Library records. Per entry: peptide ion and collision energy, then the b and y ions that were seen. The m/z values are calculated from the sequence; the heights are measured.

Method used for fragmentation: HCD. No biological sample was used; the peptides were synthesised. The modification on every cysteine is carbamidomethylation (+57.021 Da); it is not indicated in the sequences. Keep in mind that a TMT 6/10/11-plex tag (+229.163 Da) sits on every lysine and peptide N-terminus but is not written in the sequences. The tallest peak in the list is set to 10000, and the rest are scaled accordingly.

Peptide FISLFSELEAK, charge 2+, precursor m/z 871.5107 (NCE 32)
376.276 5601 "y1"
377.239 10000 "b1"
447.313 8101 "y2"
490.323 7998 "b2"
576.355 3999 "y3"
577.355 6401 "b3"
689.440 4500 "y4"
690.439 6499 "b4"
818.482 2200 "y5"
837.507 4700 "b5"
905.514 6201 "y6"
924.539 1801 "b6"
1052.583 5801 "y7"
1053.582 4800 "b7"
1165.667 2100 "y8"
1166.666 2700 "b8"
1252.699 5498 "y9"
1295.708 3201 "b9"
1365.783 3201 "y10"
1366.746 2700 "b10"

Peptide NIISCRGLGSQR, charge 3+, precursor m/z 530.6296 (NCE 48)
175.119 6699 "y1"
303.178 1000 "y2"
344.213 10000 "b1"
387.222 200 "y7++"
390.210 600 "y3"
447.231 2300 "y4"
457.297 7700 "b2"
467.238 200 "y8++"
487.276 600 "b6++"
510.754 200 "y9++"
560.315 800 "y5"
567.296 300 "y10++"
570.381 1899 "b3"
572.329 200 "b8++"
600.840 200 "b9++"
617.337 2600 "y6"
623.838 200 "y11++"
657.413 900 "b4"
708.385 100 "b11++"
817.444 200 "b5"

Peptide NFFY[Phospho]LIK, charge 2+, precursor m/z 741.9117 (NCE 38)
344.213 7700 "b1"
376.276 10000 "y1"
489.360 3601 "y2"
491.282 4500 "b2"
602.444 2600 "y3"
638.350 3301 "b3"
845.474 1600 "y4"
881.380 2900 "b4"
992.542 1600 "y5"
994.464 2500 "b5"
1107.548 1600 "b6"
1139.610 1400 "y6"

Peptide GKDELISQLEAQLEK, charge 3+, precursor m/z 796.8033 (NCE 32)
373.734 100 "y4++"
376.276 2800 "y1"
380.242 2900 "b3++"
409.253 100 "y5++"
444.763 1600 "b4++"
501.305 2800 "b5++"
505.318 4800 "y2"
530.316 100 "y7++"
557.847 4800 "b6++"
601.363 2400 "b7++"
618.402 4700 "y3"
665.393 7700 "b8++"
721.935 6699 "b9++"
746.461 3501 "y4"
759.477 400 "b3"
786.456 10000 "b10++"
817.498 5200 "y5"
821.974 5098 "b11++"
886.004 4600 "b12++"
888.519 300 "b4"
942.546 1600 "b13++"
946.541 3999 "y6"
1001.603 600 "b5"
1007.067 1000 "b14++"
1059.625 1600 "y7"
1114.687 900 "b6"
1187.683 500 "y8"
1201.719 400 "b7"
1274.715 1400 "y9"
1329.778 400 "b8"
1387.799 200 "y10"
1442.862 200 "b9"
1500.883 100 "y11"
1571.905 300 "b10"
1629.926 300 "y12"
1642.942 200 "b11"